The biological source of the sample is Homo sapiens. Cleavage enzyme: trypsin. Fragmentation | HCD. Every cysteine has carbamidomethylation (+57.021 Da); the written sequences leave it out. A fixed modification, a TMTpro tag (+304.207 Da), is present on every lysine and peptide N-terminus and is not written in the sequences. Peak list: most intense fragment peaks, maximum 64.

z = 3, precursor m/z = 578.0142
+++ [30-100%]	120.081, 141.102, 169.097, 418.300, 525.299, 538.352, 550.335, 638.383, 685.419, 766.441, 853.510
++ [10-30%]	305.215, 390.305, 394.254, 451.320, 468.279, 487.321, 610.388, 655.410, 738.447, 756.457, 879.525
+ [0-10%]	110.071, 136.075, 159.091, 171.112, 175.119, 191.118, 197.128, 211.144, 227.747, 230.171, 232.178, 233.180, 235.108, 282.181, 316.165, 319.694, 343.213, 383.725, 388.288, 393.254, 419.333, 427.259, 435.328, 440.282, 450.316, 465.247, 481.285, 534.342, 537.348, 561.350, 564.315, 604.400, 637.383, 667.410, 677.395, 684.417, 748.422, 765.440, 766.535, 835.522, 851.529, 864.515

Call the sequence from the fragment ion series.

From precursor m/z 578.0142 and charge 3+, the neutral mass comes to 1731.021 Da.

Beginning at water plus a proton (19.018), read the y ions from the C-terminus:
y1 451.320: +432.302 = K(+304.21)
y2 538.352: +87.032 = S
y3 685.419: +147.067 = F
y4 756.457: +71.038 = A
y5 853.510: +97.053 = P
From the end of the y ladder to the whole peptide (MH+): 878.52 = a gap that this step does not resolve

b series (read from the N-terminus; start 1.007, a proton):
b1 468.279: +467.272 = Y with the terminal +304.21
b2 525.299: +57.020 = G
b3 638.383: +113.084 = L/I
b4 766.441: +128.058 = Q
b5 879.525: +113.084 = L/I

Match: YGLQLPAFSK, calculated mass 1731.022 Da. These steps cannot tell L from I.

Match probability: 0.99
Peak annotations:
451.320,y(1)
538.352,y(2)
685.419,y(3)
343.213,y(3)++
756.457,y(4)
853.510,y(5)
427.259,y(5)++
468.279,b(1)
525.299,b(2)
638.383,b(3)
766.441,b(4)
879.525,b(5)
667.410,y(3)-H2O
738.447,y(4)-H2O
440.282,a(1)
610.388,a(3)
851.529,a(5)
141.102,internal PA-CO
169.097,internal PA
171.112,internal GL
211.144,internal LP
235.108,internal FS
282.181,internal LPA
316.165,internal PAF
120.081,imm(F)
136.075,imm(Y)
305.215,cleaved tag